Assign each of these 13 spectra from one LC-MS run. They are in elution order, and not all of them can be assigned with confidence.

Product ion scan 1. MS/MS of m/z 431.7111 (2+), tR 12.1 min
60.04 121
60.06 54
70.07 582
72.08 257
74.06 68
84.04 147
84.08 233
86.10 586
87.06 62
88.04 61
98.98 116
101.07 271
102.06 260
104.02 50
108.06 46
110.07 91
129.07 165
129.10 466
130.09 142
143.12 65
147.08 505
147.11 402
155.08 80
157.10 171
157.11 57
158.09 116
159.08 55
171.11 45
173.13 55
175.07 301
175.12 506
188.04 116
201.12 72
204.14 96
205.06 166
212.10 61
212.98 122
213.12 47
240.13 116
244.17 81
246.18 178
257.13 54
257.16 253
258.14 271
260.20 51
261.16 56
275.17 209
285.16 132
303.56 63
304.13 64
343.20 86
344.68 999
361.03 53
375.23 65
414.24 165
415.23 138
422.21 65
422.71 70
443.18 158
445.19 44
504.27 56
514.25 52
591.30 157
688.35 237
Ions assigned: {"y1": 147.11, "y2": 246.18, "y4": 504.27, "y5": 591.30, "y6": 688.35, "y6^2": 344.68, "b2": 175.07, "y1-H2O": 129.10, "y1-NH3": 130.09, "a1": 60.04, "a2": 147.08, "prec-H2O^2": 422.71, "int. PSEE": 443.18, "P immonium": 70.07, "V immonium": 72.08, "E-H2O immonium": 84.04, "K-NH3 immonium": 84.08, "E immonium": 102.06}
Best match: SSPSEEVK
Assignment confidence: 0.99

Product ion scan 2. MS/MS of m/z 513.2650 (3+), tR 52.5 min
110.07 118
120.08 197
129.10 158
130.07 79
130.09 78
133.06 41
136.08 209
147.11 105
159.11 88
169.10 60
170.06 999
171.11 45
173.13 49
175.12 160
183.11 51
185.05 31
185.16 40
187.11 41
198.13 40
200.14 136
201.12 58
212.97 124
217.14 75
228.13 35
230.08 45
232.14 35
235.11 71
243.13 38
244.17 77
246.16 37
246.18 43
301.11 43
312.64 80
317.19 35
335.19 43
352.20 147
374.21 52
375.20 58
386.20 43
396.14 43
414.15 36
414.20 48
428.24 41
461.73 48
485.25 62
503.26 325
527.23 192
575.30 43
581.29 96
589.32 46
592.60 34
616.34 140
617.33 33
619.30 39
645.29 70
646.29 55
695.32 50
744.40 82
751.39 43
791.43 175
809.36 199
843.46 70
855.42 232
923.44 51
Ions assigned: {"y1": 175.12, "y3": 374.21, "y4": 503.26, "y5": 616.34, "y7": 843.46, "b3": 414.15, "b4": 527.23, "b5^2": 312.64, "b6": 695.32, "b7": 809.36, "b8^2": 461.73, "y4-H2O": 485.25, "b3-H2O": 396.14, "H immonium": 110.07}
Best match: HEM[Oxidation]LPANLIQ[Deamidated]AQR
Assignment confidence: 0.50
Also possible: HEM[Oxidation]LPANLIQAQ[Deamidated]R, 0.45

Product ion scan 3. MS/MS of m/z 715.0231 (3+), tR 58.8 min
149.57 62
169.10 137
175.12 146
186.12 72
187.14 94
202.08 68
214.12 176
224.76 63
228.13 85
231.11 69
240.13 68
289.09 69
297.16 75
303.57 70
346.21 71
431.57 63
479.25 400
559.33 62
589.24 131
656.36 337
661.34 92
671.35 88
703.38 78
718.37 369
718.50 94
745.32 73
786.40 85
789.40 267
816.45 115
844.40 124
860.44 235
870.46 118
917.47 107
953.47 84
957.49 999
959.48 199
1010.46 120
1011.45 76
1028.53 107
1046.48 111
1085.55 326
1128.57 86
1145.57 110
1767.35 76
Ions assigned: {"y1": 175.12, "y6": 661.34, "y7": 718.37, "y8": 789.40, "y9": 860.44, "y10": 957.49, "y10^2": 479.25, "y11": 1028.53, "y12": 1085.55, "b2": 202.08, "b5": 589.24, "b7": 745.32, "b8": 844.40, "int. AP": 169.10, "int. NV-CO": 186.12, "int. NV": 214.12, "int. VGA": 228.13, "int. APA": 240.13, "int. NC[Propionamide]": 289.09, "int. GAPA": 297.16}
Best match: SNC[Propionamide]NVGVVNVGAPAAGMNAAVR with an M+1 precursor
Assignment confidence: 0.98

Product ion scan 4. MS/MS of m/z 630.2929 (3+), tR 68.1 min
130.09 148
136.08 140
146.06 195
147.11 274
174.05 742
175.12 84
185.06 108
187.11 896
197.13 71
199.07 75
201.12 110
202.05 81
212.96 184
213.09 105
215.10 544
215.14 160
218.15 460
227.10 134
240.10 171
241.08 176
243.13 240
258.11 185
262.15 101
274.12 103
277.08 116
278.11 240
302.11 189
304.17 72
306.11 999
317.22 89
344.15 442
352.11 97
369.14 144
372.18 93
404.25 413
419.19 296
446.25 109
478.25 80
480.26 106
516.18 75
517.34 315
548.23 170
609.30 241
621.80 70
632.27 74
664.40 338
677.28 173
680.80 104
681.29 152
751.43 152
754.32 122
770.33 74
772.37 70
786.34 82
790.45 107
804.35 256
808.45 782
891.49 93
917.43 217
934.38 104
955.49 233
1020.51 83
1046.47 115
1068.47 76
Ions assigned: {"y1": 147.11, "y2": 218.15, "y3": 317.22, "y4": 404.25, "y5": 517.34, "y6": 664.40, "y7": 751.43, "y8": 808.45, "y9": 955.49, "y9^2": 478.25, "b2": 306.11, "b3": 419.19, "b4": 548.23, "b5": 677.28, "b7": 934.38, "y1-NH3": 130.09, "y2-NH3": 201.12, "y8-H2O": 790.45, "y9-CH4SO": 891.49, "y9-CH4SO^2": 446.25, "a2": 278.11, "int. SV": 187.11, "int. IE-CO": 215.14, "int. EQ-H2O": 240.10, "int. IE": 243.13, "int. EQ": 258.11, "int. EM[Oxidation]": 277.08, "int. IEE": 372.18}
Best match: SW[Dioxidation]IEEQEM[Oxidation]GSFLSVAK
Assignment confidence: 0.85

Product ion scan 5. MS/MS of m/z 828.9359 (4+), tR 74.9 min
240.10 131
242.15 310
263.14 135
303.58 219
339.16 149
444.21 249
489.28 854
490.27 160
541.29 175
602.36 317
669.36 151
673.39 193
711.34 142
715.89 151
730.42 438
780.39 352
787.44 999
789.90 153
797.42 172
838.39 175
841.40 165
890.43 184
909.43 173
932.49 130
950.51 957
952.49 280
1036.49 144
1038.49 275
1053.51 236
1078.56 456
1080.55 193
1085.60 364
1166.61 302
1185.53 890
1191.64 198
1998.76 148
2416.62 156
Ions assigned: {"y5": 489.28, "y6": 602.36, "y7": 673.39, "y8": 730.42, "y9": 787.44, "y10": 950.51, "y11": 1078.56, "y12": 1191.64, "y19^2": 952.49, "b5": 541.29, "b6": 669.36, "b7": 797.42, "b9": 1053.51, "b10": 1166.61, "y10-H2O": 932.49, "b7-NH3": 780.39, "b9-NH3": 1036.49, "int. QI": 242.15}
Best match: ITPTQQQQQIQLDAQAAQQLQYGGALGTVGR with an M+2 precursor
Assignment confidence: 0.90

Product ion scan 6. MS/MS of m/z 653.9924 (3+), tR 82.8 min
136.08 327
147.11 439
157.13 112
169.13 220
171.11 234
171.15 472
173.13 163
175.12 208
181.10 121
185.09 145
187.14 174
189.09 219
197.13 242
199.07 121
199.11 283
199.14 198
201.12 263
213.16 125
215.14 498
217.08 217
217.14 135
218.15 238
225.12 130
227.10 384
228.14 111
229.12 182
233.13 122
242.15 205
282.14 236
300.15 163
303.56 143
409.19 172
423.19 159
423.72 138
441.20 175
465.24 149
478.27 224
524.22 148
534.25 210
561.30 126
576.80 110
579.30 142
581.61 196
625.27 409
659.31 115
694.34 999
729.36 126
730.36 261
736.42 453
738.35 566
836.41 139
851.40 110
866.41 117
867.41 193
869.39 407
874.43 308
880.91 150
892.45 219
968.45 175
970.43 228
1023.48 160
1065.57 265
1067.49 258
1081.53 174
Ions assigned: {"y1": 147.11, "y3": 409.19, "y4": 524.22, "y5": 625.27, "y6": 738.35, "y7": 869.39, "y8": 970.43, "y9": 1067.49, "y9^2": 534.25, "y16^2": 880.91, "b2": 199.14, "a2": 171.15, "int. PPS": 282.14, "int. PPSPV": 478.27}
Best match: VVPPSPVTDPTMLTDMMK with an M+1 precursor
Assignment confidence: 0.99

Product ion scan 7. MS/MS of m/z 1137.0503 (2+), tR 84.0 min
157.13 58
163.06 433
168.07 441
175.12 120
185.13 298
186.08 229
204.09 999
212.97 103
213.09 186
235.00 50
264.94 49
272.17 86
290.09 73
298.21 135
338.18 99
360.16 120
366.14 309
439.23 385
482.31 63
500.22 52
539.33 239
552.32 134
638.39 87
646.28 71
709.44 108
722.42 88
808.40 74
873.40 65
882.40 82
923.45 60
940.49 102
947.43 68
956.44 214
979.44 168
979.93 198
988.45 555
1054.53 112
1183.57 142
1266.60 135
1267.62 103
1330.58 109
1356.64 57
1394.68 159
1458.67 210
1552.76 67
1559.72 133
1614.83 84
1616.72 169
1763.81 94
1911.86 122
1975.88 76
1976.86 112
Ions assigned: {"y1": 175.12, "y2": 338.18, "y3": 439.23, "y4": 552.32, "y6": 722.42, "y7": 940.49, "y8": 1054.53, "y9": 1183.57, "y12": 1458.67, "y13": 1559.72, "y15": 1763.81, "y17": 1975.88, "y17^2": 988.45, "b2": 185.13, "b3": 298.21, "y12-CH4SO": 1394.68, "y15-H2O^2": 873.40, "y17-CH4SO^2": 956.44, "y17-H2O^2": 979.44, "y17-NH3^2": 979.93, "a2": 157.13, "int. PD": 213.09, "int. PDF": 360.16}
Best match: IAIPDFGTGAM[Oxidation]ENW[Dioxidation]GLITYR
Assignment confidence: 0.90

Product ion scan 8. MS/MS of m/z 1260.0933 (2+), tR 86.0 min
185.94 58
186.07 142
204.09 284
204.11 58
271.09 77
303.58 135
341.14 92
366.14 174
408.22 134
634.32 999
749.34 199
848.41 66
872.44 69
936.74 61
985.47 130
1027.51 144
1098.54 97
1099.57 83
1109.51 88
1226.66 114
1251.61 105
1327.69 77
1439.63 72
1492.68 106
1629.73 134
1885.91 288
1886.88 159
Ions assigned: {"y3": 408.22, "y5": 634.32, "y6": 749.34, "y7": 848.41, "y8": 985.47, "y9": 1098.54, "y10": 1226.66, "y12": 1492.68, "y13": 1629.73, "b10": 1027.51, "b17": 1885.91, "b9-H2O": 872.44}
Best match: GTFAALSELHC[Trioxidation]DKLHVDPENFK
Assignment confidence: 0.40

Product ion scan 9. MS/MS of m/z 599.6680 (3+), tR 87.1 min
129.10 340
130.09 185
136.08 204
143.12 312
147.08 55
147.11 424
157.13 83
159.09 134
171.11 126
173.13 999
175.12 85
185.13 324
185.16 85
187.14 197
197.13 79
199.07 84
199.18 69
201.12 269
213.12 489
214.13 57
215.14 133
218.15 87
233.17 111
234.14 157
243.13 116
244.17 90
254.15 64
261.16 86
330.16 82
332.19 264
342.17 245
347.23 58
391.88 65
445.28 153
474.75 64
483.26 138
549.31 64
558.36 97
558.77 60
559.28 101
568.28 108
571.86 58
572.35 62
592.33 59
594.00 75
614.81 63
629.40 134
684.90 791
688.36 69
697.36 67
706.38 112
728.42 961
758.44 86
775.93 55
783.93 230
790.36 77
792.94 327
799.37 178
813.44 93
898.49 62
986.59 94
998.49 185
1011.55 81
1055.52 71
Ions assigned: {"y1": 147.11, "y2": 218.15, "y4": 332.19, "y5": 445.28, "y6": 558.36, "y7": 629.40, "y10": 986.59, "y11^2": 571.86, "y13^2": 684.90, "y14^2": 728.42, "y15^2": 792.94, "b2": 213.12, "b3": 342.17, "b9": 1055.52, "y1-H2O": 129.10, "y1-NH3": 130.09, "y2-NH3": 201.12, "y15-H2O^2": 783.93, "a2": 185.13, "prec-NH3^3": 594.00, "int. LG-CO": 143.12, "int. LG": 171.11, "int. LE-CO": 215.14, "int. FL-CO": 233.17, "int. LE": 243.13, "int. FL": 261.16, "int. LES": 330.16}
Best match: [Formyl]-ALESPERPFLAILGGAK
Assignment confidence: 0.85

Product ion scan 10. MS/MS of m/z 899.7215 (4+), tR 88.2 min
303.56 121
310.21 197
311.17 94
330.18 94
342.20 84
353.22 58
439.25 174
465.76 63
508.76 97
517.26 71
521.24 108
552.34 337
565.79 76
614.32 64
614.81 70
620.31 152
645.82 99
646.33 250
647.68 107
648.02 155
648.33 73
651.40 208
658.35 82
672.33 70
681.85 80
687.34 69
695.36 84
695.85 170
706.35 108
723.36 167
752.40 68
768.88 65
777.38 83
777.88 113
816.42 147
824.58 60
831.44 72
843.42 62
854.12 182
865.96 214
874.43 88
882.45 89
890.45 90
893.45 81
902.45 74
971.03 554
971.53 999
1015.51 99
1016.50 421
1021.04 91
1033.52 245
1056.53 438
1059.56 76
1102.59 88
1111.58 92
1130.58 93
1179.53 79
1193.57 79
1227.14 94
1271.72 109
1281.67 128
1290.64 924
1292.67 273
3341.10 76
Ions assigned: {"y6": 658.35, "y10": 1056.53, "y11": 1193.57, "y12": 1290.64, "y12^2": 645.82, "y13^2": 695.36, "y15^2": 816.42, "y16^2": 865.96, "y18^2": 971.03, "y18^3": 647.68, "y23^3": 854.12, "b6": 723.36, "b9": 1033.52, "b9^2": 517.26, "b10": 1130.58, "b10^2": 565.79, "b11^2": 614.32, "b12^2": 695.85, "b13^2": 777.38, "b19^2": 1102.59, "b8-NH3": 902.45, "b9-H2O": 1015.51, "b9-NH3": 1016.50, "b9-NH3^2": 508.76, "b12-NH3^2": 687.34, "int. VPL": 310.21, "int. LVE": 342.20, "int. PLVE": 439.25, "int. PPYY": 521.24, "int. PLVEL": 552.34, "int. PPYYV": 620.31, "int. PLVELV": 651.40, "b11^2 iso1": 614.81, "y12^2 iso1": 646.33, "y18^3 iso1": 648.02, "b13^2 iso1": 777.88, "y18^2 iso1": 971.53}
Best match: QC[Propionamide]LVAHPVNPPYYVPLVELVPHPETAPATVDR with an M+3 precursor
Assignment confidence: 0.90

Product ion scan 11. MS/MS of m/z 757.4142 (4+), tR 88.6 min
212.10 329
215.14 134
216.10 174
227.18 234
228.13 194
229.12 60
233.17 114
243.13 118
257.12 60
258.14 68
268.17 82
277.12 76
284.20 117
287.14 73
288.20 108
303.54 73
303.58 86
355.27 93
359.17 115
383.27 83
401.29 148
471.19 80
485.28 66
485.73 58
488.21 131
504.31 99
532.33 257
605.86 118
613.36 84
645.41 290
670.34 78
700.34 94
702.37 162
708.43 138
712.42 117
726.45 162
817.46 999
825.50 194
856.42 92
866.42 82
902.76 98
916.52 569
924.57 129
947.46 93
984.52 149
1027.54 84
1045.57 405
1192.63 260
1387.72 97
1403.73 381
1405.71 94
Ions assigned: {"y2": 288.20, "y3": 401.29, "y4": 532.33, "y5": 645.41, "y7": 817.46, "y8": 916.52, "y9": 1045.57, "y10": 1192.63, "y12": 1403.73, "y12^2": 702.37, "b2": 227.18, "b3": 284.20, "b4": 383.27, "b6": 613.36, "b7": 726.45, "b8": 825.50, "b9": 924.57, "y9-H2O": 1027.54, "b7-H2O": 708.43, "a4": 355.27, "int. NP": 212.10, "int. TL": 215.14, "int. TN": 216.10, "int. LN": 228.13, "int. VE": 229.12, "int. NAA": 257.12, "int. FE": 277.12, "int. TNA": 287.14, "int. PNF": 359.17, "int. PNFE": 488.21}
Best match: LLGVETLVVTNAAGGLNPNFEVGDIMLIR with an M+1 precursor
Assignment confidence: 0.85
Also possible: LLGVETLVVTNAAGGLN[Deamidated]PNFEVGDIMLIR, 0.10

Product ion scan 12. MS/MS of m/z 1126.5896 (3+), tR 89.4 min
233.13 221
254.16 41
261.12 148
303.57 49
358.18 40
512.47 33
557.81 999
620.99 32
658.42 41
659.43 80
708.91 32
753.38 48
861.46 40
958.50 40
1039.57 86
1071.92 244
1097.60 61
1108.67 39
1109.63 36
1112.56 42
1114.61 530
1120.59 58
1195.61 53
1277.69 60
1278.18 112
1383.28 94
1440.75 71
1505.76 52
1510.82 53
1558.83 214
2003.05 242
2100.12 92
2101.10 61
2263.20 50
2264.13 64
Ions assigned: {"y7": 861.46, "y9": 1114.61, "y9^2": 557.81, "y12": 1505.76, "y12^2": 753.38, "y22^2": 1277.69, "y28^2": 1558.83, "y29^3": 1071.92, "b2": 261.12, "b3": 358.18, "b21": 2263.20, "y9-NH3": 1097.60, "a2": 233.13, "prec-NH3^3": 1120.59, "int. PR": 254.16, "y22^2 iso1": 1278.18}
Best match: YPPGPTPLPVLGNLLQVDFEDPRPSFNQLR with an M+1 precursor
Assignment confidence: 0.55

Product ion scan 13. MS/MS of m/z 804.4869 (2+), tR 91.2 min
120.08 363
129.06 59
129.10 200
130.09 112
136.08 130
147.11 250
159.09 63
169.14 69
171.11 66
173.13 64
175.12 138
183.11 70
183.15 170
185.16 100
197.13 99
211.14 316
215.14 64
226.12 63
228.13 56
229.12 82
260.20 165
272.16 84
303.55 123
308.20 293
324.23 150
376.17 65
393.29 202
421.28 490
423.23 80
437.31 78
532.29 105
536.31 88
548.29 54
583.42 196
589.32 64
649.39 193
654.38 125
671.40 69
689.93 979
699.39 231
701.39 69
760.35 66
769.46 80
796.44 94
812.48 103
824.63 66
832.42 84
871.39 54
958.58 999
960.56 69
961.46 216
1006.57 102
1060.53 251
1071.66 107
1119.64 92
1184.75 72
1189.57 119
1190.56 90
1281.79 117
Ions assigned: {"y1": 147.11, "y2": 260.20, "y5": 583.42, "y8": 958.58, "y9": 1071.66, "y10": 1184.75, "y11": 1281.79, "y12^2": 689.93, "b2": 229.12, "b4": 423.23, "b5": 536.31, "b6": 649.39, "y1-H2O": 129.10, "y1-NH3": 130.09, "int. PL-CO": 183.15, "int. PL": 211.14, "int. PPL": 308.20, "int. PLI": 324.23, "int. PPLI": 421.28, "int. PLLI": 437.31, "int. PLIPFM": 699.39, "F immonium": 120.08}
Best match: LDPPLIPFMPLLIK with an M+1 precursor
Assignment confidence: 0.99

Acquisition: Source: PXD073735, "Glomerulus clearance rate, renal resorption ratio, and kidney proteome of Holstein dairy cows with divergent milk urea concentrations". The sample comes from Bos taurus. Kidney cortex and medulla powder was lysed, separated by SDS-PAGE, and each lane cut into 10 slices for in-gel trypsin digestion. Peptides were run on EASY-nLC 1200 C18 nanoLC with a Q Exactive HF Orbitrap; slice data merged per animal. For digestion, trypsin was used. What were the spectra measured on? Q Exactive HF.